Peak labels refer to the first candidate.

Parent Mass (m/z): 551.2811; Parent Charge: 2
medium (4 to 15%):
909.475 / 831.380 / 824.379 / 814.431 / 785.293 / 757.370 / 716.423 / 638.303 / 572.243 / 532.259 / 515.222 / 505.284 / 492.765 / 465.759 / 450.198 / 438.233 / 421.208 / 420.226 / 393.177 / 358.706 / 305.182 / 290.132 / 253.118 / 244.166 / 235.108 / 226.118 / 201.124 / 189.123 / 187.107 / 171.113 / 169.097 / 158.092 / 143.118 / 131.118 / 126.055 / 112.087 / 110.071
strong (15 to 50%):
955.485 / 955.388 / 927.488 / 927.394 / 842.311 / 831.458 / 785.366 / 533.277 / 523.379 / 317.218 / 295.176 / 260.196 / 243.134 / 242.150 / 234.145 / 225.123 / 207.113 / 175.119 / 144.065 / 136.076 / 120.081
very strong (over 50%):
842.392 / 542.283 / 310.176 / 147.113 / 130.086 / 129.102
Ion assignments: y1 +K = 147.113; y2 +L = 260.196; y3 +G = 317.218; y6^2 +RNE = 358.706; b6^2 = 393.177; y1-H2O = 129.102; y1-NH3 = 130.086; b2-H2O = 253.118; a1 = 144.065; a2 = 243.134; int(DRNE) = 515.222; imm. R-NH3 = 112.087
First choice: (ac)-EVDRNEGLK (0.99)
PTMs: acetylation on the N-terminus | Theoretical neutral mass: 1100.5462 Da | Precursor error: +1.3 ppm | Matched intensity: 29% | Taxon: Homo sapiens | Observed mass: 1100.548 Da

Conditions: Material from Homo sapiens was analysed. Experimental condition: clinical group: histologically normal; time: adult; material: adrenal gland; extract: SDS-PAGE gel protein fractionation; method: gel fractionation, LTQ Orbitrap Elite; fraction: 20. Proteolysis: trypsin. Fragmentation: HCD.